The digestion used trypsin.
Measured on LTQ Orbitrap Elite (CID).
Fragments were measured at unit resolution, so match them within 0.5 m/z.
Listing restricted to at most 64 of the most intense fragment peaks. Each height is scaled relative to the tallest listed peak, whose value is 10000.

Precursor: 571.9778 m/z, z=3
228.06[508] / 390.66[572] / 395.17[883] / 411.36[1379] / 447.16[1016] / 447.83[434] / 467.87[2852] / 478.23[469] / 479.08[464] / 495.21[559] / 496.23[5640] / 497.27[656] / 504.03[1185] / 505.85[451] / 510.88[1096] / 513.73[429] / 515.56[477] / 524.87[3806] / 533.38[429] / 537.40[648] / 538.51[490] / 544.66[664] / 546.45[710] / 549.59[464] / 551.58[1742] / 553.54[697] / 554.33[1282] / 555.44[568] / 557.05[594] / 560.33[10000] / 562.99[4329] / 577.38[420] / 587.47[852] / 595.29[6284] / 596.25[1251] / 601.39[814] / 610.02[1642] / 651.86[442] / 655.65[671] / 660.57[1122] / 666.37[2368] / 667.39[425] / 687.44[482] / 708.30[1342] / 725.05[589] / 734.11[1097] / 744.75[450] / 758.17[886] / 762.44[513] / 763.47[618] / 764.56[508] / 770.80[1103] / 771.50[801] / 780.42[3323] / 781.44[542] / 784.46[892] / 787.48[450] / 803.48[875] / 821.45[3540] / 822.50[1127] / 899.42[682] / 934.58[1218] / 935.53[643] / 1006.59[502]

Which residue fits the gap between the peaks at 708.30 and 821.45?
The peaks are 113.15 apart, matching leucine or isoleucine (L/I) with residue mass 113.08.

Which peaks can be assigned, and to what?
395.17 -> y3+ +M[Oxidation]TK | 496.23 -> y4+ +T | 595.29 -> y5+ +V | 666.37 -> y6+ +A | 780.42 -> y7+ +N | 390.66 -> y7++ | 447.16 -> y8++ +L | 1006.59 -> y9+ +L | 504.03 -> y9++ | 708.30 -> b7+ | 821.45 -> b8+ +L | 411.36 -> b8++ | 934.58 -> b9+ +L | 467.87 -> b9++ | 524.87 -> b10++ +N | 560.33 -> b11++ +A | 610.02 -> b12++ +V | 660.57 -> b13++ +T | 734.11 -> b14++ +M[Oxidation] | 784.46 -> b15++ +T | 478.23 -> y4-H2O+ | 577.38 -> y5-H2O+ | 762.44 -> y7-H2O+ | 803.48 -> b8-H2O+ | 497.27 -> y4+ 13C | 596.25 -> y5+ 13C | 667.39 -> y6+ 13C | 781.44 -> y7+ 13C | 822.50 -> b8+ 13C | 935.53 -> b9+ 13C

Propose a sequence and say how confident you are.
- VVHTEAALLNAVTM[Oxidation]TK - 0.99

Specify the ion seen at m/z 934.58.
The ion b9+ gives the peak at m/z 934.58; it corresponds to the first 9 residues (VVHTEAALL), charge 1+.

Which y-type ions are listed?
y3, y4, y5, y6, y7, y8 and y9.

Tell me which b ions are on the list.
b7, b8, b9, b10, b11, b12, b13, b14 and b15.